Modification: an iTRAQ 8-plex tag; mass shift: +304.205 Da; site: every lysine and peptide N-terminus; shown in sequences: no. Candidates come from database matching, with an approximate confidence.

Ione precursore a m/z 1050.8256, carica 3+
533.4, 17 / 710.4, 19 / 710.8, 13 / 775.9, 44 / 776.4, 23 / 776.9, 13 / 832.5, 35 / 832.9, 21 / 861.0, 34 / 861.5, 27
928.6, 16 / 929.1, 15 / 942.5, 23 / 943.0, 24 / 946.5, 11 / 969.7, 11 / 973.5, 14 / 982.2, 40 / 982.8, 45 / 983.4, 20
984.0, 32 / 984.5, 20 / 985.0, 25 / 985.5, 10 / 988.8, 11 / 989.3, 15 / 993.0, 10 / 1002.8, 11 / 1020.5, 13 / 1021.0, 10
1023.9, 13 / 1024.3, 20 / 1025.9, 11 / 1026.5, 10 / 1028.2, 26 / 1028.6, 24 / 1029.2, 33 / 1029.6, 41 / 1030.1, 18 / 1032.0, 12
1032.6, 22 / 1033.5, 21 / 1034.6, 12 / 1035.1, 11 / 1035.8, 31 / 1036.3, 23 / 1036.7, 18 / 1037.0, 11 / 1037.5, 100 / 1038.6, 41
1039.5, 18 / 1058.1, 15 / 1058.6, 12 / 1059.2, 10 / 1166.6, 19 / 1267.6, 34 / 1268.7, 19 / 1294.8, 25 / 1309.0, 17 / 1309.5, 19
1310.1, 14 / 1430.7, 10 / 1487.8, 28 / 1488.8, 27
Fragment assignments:
1037.5 → y8
1166.6 → y9
1267.6 → y10
1430.7 → y11
1487.8 → y12
1309.5 → y21++
533.4 → b2
710.4 → b9++
775.9 → b10++
832.5 → b11++
861.0 → b12++
942.5 → b13++
993.0 → b14++
1020.5 → y8-NH3
1038.6 → y8 isotope
1268.7 → y10 isotope
Candidate sequences:
#1 LDWSHNFTNMLGYTEPQFTELM[Oxidation]R [0.99]
Modifications: oxidation on M22 | Molecular formula: C134[13C]7H208N35[15N]O42S2 | Calculated monoisotopic mass: 3149.4893 Da | Error: -10.9 ppm | Matched intensity: 34% | Bonds covered: 8 of 22 | Precursor neutral mass: 3149.455 Da

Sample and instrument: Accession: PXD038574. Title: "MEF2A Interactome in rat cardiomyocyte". The biological source of the sample is Rattus norvegicus. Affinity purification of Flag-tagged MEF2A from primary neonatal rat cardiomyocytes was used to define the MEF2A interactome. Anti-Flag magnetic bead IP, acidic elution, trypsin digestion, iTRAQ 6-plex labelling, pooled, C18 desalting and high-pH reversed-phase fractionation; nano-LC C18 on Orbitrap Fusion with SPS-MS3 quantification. Recorded for this sample: strain: Sprague Dawley; material: primary neonatal cardiomyocytes; treatment: anti-Flag immunoprecipitation; medium: DMEM/F12 with 10% fetal bovine serum; mixed conditions: 3 Flag-MEF2A transfected and 3 non-transfected control IPs. The peptides result from digestion with trypsin. Precursors were fragmented using CID; instrument: Orbitrap Fusion. Fragment masses are of low resolution, good to about 0.5 m/z.